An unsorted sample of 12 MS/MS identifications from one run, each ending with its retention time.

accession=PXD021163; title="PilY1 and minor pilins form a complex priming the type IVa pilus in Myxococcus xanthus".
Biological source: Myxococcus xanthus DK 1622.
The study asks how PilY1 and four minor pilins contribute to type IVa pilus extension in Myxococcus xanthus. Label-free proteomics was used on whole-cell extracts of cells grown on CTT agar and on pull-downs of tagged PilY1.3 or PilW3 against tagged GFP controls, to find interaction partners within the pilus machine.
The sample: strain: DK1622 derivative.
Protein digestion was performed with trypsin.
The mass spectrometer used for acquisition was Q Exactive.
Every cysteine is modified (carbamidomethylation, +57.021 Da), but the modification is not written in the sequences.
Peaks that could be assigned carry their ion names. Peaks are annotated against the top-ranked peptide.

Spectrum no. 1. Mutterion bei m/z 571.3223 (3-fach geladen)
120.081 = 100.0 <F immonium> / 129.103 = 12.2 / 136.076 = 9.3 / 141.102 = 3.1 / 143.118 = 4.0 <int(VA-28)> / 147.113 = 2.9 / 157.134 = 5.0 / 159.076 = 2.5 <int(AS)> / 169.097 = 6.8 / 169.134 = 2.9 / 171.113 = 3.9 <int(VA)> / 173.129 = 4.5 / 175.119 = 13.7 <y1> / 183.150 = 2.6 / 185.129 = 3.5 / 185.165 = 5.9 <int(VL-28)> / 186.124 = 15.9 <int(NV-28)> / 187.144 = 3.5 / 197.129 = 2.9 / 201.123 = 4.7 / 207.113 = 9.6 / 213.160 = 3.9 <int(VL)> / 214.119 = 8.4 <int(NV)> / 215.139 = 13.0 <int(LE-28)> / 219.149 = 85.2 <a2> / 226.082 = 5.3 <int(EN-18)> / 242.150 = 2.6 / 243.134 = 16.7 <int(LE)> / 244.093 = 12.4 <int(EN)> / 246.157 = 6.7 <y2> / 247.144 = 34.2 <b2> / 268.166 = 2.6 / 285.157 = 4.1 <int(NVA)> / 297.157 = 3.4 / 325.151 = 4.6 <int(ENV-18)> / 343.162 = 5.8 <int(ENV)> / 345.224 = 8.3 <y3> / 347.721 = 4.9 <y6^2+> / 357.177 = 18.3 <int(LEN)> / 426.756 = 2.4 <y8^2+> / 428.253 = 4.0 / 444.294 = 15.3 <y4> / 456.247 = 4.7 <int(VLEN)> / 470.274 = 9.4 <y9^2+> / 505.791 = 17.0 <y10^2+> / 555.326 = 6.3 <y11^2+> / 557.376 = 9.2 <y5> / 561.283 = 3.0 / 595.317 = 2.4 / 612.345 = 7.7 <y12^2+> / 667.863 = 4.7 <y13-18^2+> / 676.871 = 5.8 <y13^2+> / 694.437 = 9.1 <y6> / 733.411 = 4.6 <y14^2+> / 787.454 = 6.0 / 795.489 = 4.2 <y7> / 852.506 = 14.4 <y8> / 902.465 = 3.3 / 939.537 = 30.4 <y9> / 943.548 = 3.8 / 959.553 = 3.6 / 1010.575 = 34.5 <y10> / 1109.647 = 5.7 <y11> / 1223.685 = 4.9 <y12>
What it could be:
#1 FVLENVASGTHIVVAR [0.99]
Eluted at 64.2 min

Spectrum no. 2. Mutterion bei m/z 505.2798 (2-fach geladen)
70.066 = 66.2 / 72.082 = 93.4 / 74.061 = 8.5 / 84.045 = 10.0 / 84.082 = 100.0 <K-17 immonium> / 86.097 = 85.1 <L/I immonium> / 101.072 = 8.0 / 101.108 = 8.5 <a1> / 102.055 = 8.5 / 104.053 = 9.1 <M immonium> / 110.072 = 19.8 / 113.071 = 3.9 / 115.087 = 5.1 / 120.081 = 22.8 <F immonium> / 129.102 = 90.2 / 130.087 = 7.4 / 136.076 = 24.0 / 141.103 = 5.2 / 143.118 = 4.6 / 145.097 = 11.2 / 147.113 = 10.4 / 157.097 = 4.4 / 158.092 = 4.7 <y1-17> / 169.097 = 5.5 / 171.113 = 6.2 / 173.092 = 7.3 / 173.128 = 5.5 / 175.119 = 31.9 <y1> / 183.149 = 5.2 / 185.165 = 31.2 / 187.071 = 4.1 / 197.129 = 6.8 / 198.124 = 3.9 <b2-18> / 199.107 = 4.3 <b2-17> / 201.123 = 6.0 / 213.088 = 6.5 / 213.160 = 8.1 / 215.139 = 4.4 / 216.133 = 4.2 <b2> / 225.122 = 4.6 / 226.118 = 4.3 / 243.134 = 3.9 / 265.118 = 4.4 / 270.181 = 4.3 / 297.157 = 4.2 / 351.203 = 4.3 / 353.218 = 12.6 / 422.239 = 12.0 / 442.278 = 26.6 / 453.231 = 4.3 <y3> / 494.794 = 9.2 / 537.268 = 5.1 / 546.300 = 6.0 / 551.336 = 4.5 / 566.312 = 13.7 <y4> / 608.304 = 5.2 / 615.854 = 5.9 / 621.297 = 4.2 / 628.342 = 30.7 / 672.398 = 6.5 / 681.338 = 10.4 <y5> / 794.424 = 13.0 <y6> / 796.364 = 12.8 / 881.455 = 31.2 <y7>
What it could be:
#1 KSLDIFMR [0.99]
Probably mixed in: VLGMADAGFK, charge 2, m/z 504.76; its peaks: y1 147.113, b2 213.160, b3 270.181, y3 351.203, y4 422.239, y5 537.268, y6 608.304, y8 796.364
Eluted at 47.1 min

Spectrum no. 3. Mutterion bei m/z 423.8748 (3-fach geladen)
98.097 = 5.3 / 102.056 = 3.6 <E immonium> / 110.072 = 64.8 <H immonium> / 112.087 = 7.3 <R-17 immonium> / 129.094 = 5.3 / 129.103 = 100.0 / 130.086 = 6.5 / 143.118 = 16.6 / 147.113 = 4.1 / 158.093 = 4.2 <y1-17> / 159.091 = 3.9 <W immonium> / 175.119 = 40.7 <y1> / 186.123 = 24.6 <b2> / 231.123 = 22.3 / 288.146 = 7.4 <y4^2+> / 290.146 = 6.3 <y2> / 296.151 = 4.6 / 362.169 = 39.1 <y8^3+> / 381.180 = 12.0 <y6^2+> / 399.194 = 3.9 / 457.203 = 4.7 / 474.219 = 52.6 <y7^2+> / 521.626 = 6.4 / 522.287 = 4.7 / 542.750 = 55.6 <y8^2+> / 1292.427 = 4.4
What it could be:
#1 GKHWADREDR [0.99]
Eluted at 4.3 min

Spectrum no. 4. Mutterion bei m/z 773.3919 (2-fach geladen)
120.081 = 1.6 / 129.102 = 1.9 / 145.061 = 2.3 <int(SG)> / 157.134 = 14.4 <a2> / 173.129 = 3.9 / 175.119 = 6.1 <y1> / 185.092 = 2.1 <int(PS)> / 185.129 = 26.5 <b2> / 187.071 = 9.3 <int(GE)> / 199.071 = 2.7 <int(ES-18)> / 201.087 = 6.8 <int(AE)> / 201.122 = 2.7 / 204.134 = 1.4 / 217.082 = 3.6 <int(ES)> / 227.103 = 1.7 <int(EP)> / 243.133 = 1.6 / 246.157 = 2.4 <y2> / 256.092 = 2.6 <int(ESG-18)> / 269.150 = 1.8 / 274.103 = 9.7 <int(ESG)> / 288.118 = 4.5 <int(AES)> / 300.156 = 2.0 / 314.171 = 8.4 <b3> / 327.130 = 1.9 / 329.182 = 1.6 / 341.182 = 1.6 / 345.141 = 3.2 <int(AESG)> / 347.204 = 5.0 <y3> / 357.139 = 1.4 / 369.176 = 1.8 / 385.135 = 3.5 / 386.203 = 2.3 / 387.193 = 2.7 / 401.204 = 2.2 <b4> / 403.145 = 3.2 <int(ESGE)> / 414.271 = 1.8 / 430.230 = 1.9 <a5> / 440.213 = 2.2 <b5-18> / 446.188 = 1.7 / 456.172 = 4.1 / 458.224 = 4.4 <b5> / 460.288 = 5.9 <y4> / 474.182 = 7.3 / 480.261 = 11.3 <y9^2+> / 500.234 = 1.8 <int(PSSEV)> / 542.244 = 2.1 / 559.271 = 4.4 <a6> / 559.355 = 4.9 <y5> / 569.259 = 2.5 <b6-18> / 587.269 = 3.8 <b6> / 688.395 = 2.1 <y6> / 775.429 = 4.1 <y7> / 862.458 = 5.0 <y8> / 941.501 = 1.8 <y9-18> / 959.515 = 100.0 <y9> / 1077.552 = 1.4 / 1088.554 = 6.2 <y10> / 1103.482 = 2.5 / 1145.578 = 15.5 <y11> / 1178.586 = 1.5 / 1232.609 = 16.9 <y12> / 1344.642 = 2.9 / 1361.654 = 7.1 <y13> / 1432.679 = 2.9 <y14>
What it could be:
#1 IAESGEPSSEVLTAR [0.99]
Eluted at 35.9 min

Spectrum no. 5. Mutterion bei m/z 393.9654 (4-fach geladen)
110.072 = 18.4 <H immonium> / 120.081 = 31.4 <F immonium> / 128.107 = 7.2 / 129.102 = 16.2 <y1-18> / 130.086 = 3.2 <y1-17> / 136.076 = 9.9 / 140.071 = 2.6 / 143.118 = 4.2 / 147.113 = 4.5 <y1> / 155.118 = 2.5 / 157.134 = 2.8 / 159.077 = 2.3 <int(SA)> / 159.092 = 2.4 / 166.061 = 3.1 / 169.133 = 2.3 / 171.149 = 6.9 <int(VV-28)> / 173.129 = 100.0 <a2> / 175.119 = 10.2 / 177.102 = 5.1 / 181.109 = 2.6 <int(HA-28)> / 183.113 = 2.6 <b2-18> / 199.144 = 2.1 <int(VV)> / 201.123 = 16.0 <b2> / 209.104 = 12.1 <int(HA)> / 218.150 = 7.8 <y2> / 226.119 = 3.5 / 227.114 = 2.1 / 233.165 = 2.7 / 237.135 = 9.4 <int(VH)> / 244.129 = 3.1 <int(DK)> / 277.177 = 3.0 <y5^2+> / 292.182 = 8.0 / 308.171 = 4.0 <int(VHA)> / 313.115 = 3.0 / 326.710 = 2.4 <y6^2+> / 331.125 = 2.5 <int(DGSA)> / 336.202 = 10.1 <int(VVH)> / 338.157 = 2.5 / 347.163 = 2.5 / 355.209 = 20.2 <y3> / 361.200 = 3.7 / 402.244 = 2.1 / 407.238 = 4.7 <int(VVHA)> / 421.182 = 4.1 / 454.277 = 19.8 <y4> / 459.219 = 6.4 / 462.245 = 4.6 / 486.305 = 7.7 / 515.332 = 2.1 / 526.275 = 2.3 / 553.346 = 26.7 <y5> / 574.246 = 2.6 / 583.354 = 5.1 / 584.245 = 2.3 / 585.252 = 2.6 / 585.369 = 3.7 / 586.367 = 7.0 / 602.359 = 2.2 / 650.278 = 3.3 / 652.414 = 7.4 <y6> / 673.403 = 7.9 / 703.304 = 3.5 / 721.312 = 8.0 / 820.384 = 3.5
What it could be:
#1 SLFDKDGSAVVVHAK [0.99]
Probably mixed in: LSALNIR, charge 2, m/z 393.75; its peaks: y1 175.119, y3 402.244, y4 515.332, y5 586.367, y6 673.403
Eluted at 38.0 min

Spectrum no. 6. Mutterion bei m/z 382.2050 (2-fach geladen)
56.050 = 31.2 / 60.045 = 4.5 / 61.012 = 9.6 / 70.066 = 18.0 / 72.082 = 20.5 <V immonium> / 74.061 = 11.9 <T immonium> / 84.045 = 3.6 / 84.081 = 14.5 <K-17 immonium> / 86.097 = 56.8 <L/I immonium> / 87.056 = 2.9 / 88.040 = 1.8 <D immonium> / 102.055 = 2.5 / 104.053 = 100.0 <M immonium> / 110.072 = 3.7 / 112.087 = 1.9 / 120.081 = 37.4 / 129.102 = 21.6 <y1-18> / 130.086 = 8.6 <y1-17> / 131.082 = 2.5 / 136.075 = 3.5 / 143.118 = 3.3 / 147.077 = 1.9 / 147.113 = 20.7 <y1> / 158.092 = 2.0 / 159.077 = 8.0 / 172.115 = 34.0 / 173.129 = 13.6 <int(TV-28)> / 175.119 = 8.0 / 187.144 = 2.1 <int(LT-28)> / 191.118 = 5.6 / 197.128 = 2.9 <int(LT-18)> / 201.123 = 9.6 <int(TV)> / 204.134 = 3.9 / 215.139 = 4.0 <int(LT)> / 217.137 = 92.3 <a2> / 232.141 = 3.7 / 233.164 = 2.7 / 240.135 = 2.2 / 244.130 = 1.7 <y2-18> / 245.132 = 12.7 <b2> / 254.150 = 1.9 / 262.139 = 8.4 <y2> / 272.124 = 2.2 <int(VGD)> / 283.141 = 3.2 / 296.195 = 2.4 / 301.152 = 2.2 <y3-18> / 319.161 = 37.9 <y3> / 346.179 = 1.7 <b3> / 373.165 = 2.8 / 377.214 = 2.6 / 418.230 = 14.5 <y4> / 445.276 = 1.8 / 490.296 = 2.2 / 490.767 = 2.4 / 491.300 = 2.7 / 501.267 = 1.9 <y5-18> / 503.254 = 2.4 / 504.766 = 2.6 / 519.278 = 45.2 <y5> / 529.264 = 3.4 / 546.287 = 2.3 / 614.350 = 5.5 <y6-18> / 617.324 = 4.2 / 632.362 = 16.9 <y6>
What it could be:
#1 MLTVGDK [0.99]
Eluted at 19.9 min

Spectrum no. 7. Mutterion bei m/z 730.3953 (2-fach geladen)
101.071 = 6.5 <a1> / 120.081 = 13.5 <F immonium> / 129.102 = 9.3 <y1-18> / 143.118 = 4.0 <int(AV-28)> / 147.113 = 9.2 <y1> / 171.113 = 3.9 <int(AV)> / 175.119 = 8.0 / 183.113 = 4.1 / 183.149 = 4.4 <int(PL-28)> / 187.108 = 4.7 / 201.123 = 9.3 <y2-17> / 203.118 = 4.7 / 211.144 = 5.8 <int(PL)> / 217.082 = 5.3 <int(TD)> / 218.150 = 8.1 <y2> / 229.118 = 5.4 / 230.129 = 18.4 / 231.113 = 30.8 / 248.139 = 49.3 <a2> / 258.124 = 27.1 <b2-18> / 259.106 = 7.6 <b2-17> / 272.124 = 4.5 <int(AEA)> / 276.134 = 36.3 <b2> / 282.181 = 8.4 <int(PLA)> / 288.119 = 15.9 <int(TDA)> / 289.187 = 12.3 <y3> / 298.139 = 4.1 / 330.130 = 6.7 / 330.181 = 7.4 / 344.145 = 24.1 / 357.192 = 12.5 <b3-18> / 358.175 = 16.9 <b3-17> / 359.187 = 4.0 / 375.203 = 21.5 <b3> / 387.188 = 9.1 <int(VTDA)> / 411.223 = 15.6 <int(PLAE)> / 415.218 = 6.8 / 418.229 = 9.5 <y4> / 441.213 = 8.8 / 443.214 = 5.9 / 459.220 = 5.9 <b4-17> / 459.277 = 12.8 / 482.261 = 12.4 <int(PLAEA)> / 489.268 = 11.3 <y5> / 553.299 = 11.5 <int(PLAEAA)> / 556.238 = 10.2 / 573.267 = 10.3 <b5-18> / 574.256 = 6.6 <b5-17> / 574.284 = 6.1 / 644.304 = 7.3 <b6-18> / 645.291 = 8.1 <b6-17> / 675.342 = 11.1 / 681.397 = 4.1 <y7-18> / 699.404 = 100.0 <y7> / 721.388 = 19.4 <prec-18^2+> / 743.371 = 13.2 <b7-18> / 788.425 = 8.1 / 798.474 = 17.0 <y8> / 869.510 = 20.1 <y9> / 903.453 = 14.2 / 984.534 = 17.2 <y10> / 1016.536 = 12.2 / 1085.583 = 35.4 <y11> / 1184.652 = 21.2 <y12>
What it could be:
#1 QFVTDAVPLAEAAK [0.99]
Eluted at 62.3 min

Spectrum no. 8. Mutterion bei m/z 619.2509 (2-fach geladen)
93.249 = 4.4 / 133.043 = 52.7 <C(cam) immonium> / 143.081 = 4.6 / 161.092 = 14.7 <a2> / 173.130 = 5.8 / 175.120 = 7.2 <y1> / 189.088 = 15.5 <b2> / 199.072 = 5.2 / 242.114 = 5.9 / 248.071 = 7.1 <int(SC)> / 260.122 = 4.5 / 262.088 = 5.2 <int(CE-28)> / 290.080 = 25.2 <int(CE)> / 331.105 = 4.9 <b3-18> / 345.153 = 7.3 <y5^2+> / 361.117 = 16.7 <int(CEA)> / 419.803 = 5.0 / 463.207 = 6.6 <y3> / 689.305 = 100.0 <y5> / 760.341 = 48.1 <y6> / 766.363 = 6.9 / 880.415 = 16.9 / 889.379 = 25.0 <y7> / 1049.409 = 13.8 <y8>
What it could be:
#1 TSCEAPECQR [0.99]
Eluted at 7.3 min

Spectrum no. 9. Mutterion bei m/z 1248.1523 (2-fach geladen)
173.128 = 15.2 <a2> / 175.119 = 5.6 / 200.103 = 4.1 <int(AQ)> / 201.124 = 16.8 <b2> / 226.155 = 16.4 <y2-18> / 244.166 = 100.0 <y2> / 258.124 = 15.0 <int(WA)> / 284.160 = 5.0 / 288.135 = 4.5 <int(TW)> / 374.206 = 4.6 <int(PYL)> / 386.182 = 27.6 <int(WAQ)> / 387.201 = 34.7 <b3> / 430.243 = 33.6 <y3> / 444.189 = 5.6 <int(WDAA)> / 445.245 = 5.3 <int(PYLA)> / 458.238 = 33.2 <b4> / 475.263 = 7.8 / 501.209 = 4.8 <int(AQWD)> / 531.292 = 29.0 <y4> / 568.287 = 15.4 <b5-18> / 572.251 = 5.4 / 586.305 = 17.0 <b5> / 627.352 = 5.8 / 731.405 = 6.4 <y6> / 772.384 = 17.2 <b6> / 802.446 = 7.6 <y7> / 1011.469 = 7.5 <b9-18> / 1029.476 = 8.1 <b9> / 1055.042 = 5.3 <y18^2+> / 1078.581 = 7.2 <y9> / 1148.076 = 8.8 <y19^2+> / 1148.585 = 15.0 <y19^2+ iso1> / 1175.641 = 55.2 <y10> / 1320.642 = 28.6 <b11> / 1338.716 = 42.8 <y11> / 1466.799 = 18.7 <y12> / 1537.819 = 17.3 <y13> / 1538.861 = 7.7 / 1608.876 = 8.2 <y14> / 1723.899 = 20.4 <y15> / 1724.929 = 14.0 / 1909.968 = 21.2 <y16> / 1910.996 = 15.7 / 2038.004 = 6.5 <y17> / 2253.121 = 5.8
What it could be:
#1 TVWAQWDAAKYPYLATVTWPK [0.90]
Eluted at 96.1 min

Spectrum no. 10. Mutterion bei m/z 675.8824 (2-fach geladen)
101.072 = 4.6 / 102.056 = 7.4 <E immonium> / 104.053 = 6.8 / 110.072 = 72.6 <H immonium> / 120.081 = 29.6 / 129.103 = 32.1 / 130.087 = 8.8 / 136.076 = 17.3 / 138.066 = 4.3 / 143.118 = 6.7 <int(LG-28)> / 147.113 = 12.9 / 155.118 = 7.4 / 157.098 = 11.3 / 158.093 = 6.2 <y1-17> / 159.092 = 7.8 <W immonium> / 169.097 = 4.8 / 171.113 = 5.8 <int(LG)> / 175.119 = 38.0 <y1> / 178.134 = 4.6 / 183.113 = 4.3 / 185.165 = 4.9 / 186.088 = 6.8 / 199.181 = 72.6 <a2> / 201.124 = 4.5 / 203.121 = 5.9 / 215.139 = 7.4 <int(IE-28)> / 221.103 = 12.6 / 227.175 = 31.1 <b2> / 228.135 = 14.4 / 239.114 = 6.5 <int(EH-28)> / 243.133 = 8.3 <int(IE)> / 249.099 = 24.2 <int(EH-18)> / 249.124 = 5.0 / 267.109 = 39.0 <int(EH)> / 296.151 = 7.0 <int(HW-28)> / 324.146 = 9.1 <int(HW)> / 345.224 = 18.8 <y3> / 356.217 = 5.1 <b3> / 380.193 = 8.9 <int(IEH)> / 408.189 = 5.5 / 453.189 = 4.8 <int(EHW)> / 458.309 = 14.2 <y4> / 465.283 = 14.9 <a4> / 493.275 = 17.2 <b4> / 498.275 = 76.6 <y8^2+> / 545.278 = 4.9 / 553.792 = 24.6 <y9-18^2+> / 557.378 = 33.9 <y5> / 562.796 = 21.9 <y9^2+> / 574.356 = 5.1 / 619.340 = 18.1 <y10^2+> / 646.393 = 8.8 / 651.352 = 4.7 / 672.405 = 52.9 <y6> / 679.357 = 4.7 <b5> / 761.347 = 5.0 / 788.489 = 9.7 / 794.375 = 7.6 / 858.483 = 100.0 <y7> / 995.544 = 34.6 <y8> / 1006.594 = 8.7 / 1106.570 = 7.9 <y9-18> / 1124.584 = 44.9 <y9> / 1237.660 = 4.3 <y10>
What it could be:
#1 IIEHWDVLGLR [0.99]
Eluted at 70.7 min

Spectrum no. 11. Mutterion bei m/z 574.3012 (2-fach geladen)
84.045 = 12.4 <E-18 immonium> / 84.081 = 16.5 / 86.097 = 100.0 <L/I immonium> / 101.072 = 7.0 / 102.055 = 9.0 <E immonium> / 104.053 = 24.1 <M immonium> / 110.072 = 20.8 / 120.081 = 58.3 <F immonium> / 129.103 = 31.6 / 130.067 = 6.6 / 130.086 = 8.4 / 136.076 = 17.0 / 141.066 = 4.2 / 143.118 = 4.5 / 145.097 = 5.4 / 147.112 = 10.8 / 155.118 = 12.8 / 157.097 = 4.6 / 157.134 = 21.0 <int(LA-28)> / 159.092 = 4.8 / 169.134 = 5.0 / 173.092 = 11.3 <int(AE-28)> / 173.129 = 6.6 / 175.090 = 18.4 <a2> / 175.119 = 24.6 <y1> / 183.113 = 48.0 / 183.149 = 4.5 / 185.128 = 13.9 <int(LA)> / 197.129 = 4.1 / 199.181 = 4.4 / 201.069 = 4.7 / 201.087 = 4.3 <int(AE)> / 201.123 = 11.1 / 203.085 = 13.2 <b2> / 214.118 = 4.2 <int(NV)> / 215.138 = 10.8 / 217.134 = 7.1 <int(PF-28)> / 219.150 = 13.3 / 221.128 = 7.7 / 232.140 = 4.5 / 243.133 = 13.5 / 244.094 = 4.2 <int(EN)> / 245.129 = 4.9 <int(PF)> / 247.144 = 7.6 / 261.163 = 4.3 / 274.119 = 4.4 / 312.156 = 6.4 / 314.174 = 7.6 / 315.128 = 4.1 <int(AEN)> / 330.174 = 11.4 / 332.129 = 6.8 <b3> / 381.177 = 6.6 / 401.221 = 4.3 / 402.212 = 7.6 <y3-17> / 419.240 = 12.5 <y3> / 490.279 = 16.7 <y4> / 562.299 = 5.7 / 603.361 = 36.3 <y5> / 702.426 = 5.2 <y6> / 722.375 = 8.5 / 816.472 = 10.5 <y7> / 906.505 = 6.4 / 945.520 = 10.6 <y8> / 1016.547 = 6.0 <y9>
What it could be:
#1 MAENVLAPFR [0.99]
Eluted at 61.0 min

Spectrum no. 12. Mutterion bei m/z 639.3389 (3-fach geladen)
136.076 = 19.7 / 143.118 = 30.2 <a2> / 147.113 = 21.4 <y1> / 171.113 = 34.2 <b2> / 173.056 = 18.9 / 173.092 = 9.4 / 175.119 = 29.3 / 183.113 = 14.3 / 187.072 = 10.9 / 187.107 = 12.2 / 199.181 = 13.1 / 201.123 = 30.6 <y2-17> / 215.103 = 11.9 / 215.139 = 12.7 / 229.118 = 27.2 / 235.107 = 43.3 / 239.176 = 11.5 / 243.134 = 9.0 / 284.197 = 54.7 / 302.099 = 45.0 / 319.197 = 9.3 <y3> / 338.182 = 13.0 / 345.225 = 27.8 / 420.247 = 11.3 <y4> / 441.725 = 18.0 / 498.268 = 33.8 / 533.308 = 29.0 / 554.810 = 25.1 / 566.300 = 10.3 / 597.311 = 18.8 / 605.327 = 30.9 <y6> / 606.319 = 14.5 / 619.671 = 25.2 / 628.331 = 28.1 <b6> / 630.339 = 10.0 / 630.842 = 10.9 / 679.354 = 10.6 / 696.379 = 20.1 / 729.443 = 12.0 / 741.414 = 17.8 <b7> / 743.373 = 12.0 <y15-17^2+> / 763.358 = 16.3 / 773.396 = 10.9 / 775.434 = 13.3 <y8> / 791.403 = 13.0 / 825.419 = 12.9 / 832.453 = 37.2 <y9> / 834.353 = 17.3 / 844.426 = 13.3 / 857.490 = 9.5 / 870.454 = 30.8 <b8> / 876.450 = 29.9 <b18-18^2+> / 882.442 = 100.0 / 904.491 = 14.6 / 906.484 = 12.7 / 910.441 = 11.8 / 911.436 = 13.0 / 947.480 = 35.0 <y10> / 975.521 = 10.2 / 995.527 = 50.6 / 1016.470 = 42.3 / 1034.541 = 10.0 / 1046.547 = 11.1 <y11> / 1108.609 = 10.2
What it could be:
#1 GLKDVDIEVDGGINATTAK [0.99]
Probably mixed in: GLLLGEVHDGIR, charge 2, m/z 639.86; its peaks: y1 175.119, b3 284.197, y3 345.225, y5 597.311, y6 696.379, y7 825.419, y8 882.442, y9 995.527, y10 1108.609
Eluted at 52.5 min